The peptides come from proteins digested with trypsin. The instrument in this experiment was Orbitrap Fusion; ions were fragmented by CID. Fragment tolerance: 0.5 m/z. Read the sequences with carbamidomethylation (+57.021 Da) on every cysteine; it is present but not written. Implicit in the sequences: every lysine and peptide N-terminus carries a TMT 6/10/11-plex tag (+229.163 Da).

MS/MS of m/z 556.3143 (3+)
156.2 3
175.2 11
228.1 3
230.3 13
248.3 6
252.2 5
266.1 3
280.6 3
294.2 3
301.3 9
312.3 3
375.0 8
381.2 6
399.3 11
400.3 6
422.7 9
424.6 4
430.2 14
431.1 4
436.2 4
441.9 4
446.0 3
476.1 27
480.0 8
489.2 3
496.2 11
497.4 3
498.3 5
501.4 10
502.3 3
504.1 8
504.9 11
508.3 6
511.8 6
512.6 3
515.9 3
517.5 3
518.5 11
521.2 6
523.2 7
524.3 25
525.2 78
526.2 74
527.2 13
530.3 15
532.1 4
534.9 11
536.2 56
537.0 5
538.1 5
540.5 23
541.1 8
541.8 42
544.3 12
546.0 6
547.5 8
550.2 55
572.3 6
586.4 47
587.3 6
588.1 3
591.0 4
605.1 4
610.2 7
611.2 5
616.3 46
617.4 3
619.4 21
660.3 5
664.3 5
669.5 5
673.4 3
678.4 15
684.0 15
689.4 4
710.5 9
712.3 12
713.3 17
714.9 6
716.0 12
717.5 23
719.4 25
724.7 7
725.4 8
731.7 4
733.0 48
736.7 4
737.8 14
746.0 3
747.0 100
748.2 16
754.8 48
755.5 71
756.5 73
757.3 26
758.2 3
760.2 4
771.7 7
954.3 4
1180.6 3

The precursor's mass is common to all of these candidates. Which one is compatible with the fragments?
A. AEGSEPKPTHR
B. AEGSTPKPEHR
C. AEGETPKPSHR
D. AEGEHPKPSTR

Selected: C, AEGETPKPSHR. In terms of matched b and y ions, the counts are 12 for A, 13 for B, 19 for C and 11 for D.

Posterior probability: 0.99
Fragment assignments: 175.2 y(1)+ +R, 312.3 y(2)+ +H, 399.3 y(3)+ +S, 496.2 y(4)+ +P, 476.1 y(6)++ +PK, 1180.6 y(8)+ +ET, 591.0 y(8)++, 619.4 y(9)++ +G, 684.0 y(10)++ +E, 301.3 b(1)+ +A, 430.2 b(2)+ +E, 616.3 b(4)+ +GE, 717.5 b(5)+ +T, 586.4 b(7)++ +PK, 678.4 b(9)++ +PS, 747.0 b(10)++ +H, 294.2 y(2)-H2O+, 381.2 y(3)-H2O+, 550.2 parent-H2O+++, 431.1 b(2)+ isotope, 497.4 y(4)+ isotope, 617.4 b(4)+ isotope